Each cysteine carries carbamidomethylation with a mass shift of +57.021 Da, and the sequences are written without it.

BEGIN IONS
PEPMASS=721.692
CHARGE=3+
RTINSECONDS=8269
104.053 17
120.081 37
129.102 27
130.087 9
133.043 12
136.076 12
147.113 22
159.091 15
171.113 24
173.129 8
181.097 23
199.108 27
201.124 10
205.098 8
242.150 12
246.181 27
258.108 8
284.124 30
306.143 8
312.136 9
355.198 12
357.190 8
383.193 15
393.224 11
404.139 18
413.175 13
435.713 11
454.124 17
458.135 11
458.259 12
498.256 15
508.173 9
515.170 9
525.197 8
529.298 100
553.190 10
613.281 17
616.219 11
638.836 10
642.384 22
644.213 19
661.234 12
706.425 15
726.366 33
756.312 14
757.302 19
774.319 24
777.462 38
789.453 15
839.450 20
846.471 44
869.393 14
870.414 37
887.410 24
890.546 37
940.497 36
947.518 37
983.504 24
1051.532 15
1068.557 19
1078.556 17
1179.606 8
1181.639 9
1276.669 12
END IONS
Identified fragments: y1 147.113 | y2 246.181 | y5 529.298 | y6 642.384 | y7 789.453 | y8 846.471 | y9 947.518 | y10 1078.556 | y11 1179.606 | y12 1276.669 | y12^2 638.836 | b2 258.108 | b5 661.234 | b6 774.319 | b7 887.410 | y1-H2O 129.102 | y1-NH3 130.087 | b4-NH3 458.135 | b5-NH3 644.213 | b6-H2O 756.312 | b6-NH3 757.302 | b7-H2O 869.393 | internal-PT-CO 171.113 | internal-PT-H2O 181.097 | internal-PT 199.108 | internal-GF 205.098 | internal-PAD 284.124 | internal-TGF 306.143 | internal-GWL 357.190 | internal-PADV 383.193 | internal-CGW 404.139 | imm. M 104.053 | imm. F 120.081 | imm. C(cam) 133.043 | imm. W 159.091
Best match: QECGWLLPTMTGFLPADVK (confidence 99%)
Chemical formula: C98H151N23O28S2
Calculated mass: 2162.0540 Da
Share of listed intensity explained: 60%
Bonds covered: 13 of 18
Source protein: Carboxylesterase 1F (Ces1f, Q91WU0)
Protein positions: 352-370
Species: Mus musculus
Measured neutral mass: 2162.054 Da
Looks chimeric with: LSKEPAEDILQTLLDSTYK, 3+, precursor 722.05. Ions: b2 201.124 | b4 458.259 | y4 498.256 | y5 613.281 | y6 726.366 | y7 839.450 | b8 870.414 | y8 940.497 | b9 983.504 | y9 1068.557 | y10 1181.639

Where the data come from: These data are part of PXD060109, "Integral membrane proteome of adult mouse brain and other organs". Species of origin: Mus musculus. The sample: genotype: wild type; material: kidney; extract: integral membrane fraction (carbonate-extracted); time: adult. enzyme=trypsin.